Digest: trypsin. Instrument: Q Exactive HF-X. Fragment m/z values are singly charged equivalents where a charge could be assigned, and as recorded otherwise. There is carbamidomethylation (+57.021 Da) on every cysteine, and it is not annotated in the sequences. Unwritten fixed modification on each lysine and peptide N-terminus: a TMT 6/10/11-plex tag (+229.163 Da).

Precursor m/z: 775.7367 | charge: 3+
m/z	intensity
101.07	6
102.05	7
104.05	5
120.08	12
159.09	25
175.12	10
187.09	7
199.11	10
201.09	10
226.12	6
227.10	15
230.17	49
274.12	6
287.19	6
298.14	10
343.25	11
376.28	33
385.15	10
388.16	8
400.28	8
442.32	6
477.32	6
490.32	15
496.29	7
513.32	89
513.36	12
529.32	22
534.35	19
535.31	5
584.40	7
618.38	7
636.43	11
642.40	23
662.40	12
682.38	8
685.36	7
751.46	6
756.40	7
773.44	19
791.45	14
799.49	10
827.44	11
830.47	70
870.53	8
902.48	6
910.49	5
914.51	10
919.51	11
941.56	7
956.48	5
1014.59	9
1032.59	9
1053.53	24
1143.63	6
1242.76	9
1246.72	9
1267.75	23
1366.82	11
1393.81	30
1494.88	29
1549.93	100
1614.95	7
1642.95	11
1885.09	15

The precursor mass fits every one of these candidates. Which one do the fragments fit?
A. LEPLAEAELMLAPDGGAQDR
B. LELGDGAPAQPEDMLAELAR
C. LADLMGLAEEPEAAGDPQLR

C - LADLMGLAEEPEAAGDPQLR. Totals of matched b and y ions: 2 for A, 3 for B and 14 for C.

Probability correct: 99%
Ions assigned: 175.12 y1+; 513.32 y4+; 685.36 y6+; 756.40 y7+; 827.44 y8+; 956.48 y9+; 1053.53 y10+; 343.25 b1+; 529.32 b3+; 642.40 b4+; 773.44 b5+; 830.47 b6+; 1014.59 b8+; 1143.63 b9+; 496.29 y4-NH3+; 298.14 int PEA; 101.07 immonium Q; 102.05 immonium E; 104.05 immonium M; 230.17 tag ion